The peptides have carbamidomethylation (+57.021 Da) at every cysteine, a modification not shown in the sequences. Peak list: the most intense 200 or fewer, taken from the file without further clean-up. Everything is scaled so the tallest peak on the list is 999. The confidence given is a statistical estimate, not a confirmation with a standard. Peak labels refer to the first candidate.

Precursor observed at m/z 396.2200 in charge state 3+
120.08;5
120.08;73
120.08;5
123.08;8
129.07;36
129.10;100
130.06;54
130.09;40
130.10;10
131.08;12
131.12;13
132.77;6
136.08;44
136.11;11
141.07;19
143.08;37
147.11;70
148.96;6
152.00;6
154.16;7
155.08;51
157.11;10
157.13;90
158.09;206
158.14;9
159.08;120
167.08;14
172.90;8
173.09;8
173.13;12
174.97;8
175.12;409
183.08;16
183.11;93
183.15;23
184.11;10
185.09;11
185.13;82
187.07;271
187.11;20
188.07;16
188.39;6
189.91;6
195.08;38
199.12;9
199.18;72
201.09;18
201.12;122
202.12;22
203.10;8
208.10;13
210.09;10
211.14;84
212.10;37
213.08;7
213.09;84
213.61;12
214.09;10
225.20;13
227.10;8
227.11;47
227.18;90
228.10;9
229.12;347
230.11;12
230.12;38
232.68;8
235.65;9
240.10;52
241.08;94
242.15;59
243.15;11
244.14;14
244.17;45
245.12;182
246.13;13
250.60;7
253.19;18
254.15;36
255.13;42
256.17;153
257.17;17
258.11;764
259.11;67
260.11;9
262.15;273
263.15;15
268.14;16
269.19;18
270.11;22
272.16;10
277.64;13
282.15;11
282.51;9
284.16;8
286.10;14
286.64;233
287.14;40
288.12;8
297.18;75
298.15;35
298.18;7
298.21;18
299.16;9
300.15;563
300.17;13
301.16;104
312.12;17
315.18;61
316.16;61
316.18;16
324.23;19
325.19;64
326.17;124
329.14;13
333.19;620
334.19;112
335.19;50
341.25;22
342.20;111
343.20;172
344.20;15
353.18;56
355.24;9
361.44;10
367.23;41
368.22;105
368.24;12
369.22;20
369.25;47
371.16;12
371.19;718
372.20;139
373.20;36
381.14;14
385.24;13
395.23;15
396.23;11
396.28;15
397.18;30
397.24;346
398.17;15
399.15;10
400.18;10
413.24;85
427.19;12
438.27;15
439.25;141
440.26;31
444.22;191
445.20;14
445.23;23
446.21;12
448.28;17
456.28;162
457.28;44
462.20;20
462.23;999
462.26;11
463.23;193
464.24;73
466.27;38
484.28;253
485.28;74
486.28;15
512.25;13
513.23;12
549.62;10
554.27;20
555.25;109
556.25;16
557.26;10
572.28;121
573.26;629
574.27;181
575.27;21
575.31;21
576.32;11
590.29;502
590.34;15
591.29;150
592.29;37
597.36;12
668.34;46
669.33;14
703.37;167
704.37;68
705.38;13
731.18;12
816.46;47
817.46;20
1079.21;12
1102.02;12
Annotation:
175.12: y1 +R
262.15: y2 +S
333.19: y3 +A
462.23: y4 +E
590.29: y5 +Q
703.37: y6 +L
816.46: y7 +L
229.12: b2 +LD
300.15: b3 +A
371.19: b4 +A
484.28: b5 +L
597.36: b6 +L
157.11: y1-H2O
158.09: y1-NH3
244.14: y2-H2O
245.12: y2-NH3
315.18: y3-H2O
316.16: y3-NH3
444.22: y4-H2O
445.20: y4-NH3
572.28: y5-H2O
573.26: y5-NH3
286.64: y5-H2O^2
282.15: b3-H2O
353.18: b4-H2O
466.27: b5-H2O
201.12: a2
272.16: a3
343.20: a4
456.28: a5
131.08: internal AS-CO
141.07: internal AS-H2O
143.08: internal AA
157.13: internal AL-CO
159.08: internal AS
173.09: internal EA-CO
183.08: internal EA-H2O
185.13: internal AL
187.07: internal DA
199.18: internal LL-CO
201.09: internal EA
227.18: internal LL
230.11: internal QE-CO
240.10: internal QE-H2O
242.15: internal LQ
256.17: internal AAL
258.11: internal QE
270.11: internal EAS-H2O
288.12: internal EAS
298.21: internal ALL
329.14: internal QEA
355.24: internal LLQ
369.25: internal AALL
158.14: internal AL-CO M+1
188.07: internal DA M+1
230.12: b2 M+1
243.15: internal LQ M+1
246.13: y2-NH3 M+1
257.17: internal AAL M+1
259.11: internal QE M+1
263.15: y2 M+1
287.14: y5-H2O^2 M+1
301.16: b3 M+1
316.18: y3-H2O M+1
334.19: y3 M+1
335.19: y3 M+2
344.20: a4 M+1
372.20: b4 M+1
373.20: b4 M+2
445.23: y4-H2O M+1
457.28: a5 M+1
463.23: y4 M+1
464.24: y4 M+2
485.28: b5 M+1
486.28: b5 M+2
574.27: y5-NH3 M+1
575.27: y5-NH3 M+2
591.29: y5 M+1
592.29: y5 M+2
704.37: y6 M+1
705.38: y6 M+2
817.46: y7 M+1
Leading candidate: LDAALLQEASR
Confidence: confident
Alternative assignments: nothing close
PTMs: none | Formula: C50H87N15O18 | Monoisotopic mass: 1185.6354 Da | Explained intensity: 76% | Cleavages seen: 9 of 10 | From protein: Dolichyl-diphosphooligosaccharide--protein glycosyltransferase subunit SWP1 (SWP1, Q02795) | Position in protein: 118-128 | Neutral mass: 1185.638 Da | Order not fixed by the main ion series: L1-D2

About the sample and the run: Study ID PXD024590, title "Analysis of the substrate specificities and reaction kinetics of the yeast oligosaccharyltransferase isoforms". The material is from Saccharomyces cerevisiae. Sample details: strain: BY4742 derivative; material: purified oligosaccharyltransferase complex; genotype: OST3 complex only (ost6 deletion, OST3 overexpression, OST4-1D4 tag); extract: tryptic peptides, EndoH deglycosylated. Digestion protease: trypsin. Fragmentation was carried out by HCD, with Q Exactive as the instrument.